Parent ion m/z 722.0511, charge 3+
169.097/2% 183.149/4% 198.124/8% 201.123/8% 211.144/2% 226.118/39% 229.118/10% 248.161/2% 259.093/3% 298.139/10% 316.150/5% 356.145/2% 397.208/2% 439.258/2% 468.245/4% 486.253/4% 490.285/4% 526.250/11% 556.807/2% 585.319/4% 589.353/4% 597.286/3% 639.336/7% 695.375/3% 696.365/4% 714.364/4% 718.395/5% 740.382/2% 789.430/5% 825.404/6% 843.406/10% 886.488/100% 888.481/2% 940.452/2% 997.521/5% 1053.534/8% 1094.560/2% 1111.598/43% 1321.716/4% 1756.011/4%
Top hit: VESLGVEEPLPQPAEVEITK
Match confidence: firm
PTMs: none | Molecular formula: C96H158N22O34 | Mass error: +0.2 ppm | Bond coverage: 14 of 19 | Protein's organism: Sordaria macrospora | Precursor neutral mass: 2163.131 Da | Cleavage: one end was not made by the enzyme
Ion assignments:
169.097	internal PA
183.149	internal PL-CO
198.124	internal PQ-CO
201.123	a2
211.144	internal PL
226.118	internal PQ
229.118	b2
248.161	y2
259.093	internal EE
298.139	b3-H2O
316.150	b3
356.145	internal EEP
397.208	internal PAEV
468.245	b5-H2O
486.253	b5
490.285	y4
526.250	internal PAEVE
585.319	b6
589.353	y5
639.336	internal PAEVEI
696.365	b7-H2O
714.364	b7
718.395	y6
789.430	y7
825.404	b8-H2O
843.406	b8
886.488	y8
940.452	b9
997.521	y9-NH3
1053.534	b10
1094.560	y10-NH3
1111.598	y10
1321.716	y12

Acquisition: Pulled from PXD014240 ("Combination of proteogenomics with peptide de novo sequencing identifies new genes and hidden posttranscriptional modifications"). The sample was taken from Sordaria macrospora. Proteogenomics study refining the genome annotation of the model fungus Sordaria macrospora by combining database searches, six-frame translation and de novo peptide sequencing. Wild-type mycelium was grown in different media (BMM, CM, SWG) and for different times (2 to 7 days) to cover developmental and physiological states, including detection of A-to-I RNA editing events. enzyme=trypsin.